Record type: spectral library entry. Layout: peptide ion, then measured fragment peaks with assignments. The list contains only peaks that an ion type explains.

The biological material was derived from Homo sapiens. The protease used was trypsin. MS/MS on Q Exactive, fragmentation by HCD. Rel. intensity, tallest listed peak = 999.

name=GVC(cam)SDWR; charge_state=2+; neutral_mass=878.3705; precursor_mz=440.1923
| Ion m/z | height | ion |
| :-: | :-: | :-: |
| 723.286 | 416 | y5 |
| 706.262 | 33 | y5-NH3 |
| 563.255 | 171 | y4 |
| 476.221 | 51 | y3 |
| 363.094 | 63 | int C(cam)SD |
| 362.145 | 52 | y5^2 |
| 361.197 | 723 | y2 |
| 345.085 | 27 | int C(cam)SD-H2O |
| 344.171 | 45 | y2-NH3 |
| 175.118 | 222 | y1 |
| 159.091 | 129 | immonium W |
| 158.091 | 29 | y1-NH3 |
| 157.097 | 157 | b2 |
| 133.043 | 393 | immonium C(cam) |
| 129.112 | 25 | immonium R |
| 129.102 | 999 | a2 |
| 112.087 | 34 | immonium R-NH3 |
| 72.081 | 342 | immonium V |
//
Probability correct: 99%